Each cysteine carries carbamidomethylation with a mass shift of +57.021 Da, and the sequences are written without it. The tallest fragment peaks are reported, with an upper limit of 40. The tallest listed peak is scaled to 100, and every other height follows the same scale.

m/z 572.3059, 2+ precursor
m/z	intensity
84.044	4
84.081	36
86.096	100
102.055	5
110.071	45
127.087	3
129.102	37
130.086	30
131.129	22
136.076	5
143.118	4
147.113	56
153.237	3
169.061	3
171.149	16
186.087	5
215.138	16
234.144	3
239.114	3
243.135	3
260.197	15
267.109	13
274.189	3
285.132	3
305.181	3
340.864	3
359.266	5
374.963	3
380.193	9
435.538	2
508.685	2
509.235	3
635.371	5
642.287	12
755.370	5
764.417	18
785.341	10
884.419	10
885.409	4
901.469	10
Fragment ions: [(86.096, "imm(L/I)"), (147.113, "y1"), (110.071, "imm(H)"), (129.102, "y1-H2O"), (84.081, "imm(K-NH3)"), (130.086, "y1-NH3"), (764.417, "y6"), (215.138, "a2"), (260.197, "y2"), (267.109, "int EH"), (785.341, "b6"), (884.419, "b7"), (901.469, "y7"), (380.193, "b3"), (635.371, "y5"), (102.055, "imm(E)"), (359.266, "y3"), (84.044, "imm(E-H2O)"), (239.114, "int EH-CO"), (243.135, "b2"), (509.235, "b4")]
Putative peptide: LEHEFEVIK
Probability: 0.99
Elemental formula: C53H82N12O16
Theoretical neutral mass: 1142.5972 Da
Error: +0.1 ppm
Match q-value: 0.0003
Protein match: Valine--tRNA ligase (valS, P56000)
Residues: 723-731
Taxon: Helicobacter pylori
Stretches of unproven order: L1-E2, F5-E6

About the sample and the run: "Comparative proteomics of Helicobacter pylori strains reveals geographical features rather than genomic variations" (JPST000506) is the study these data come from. Proteolytic enzyme: trypsin.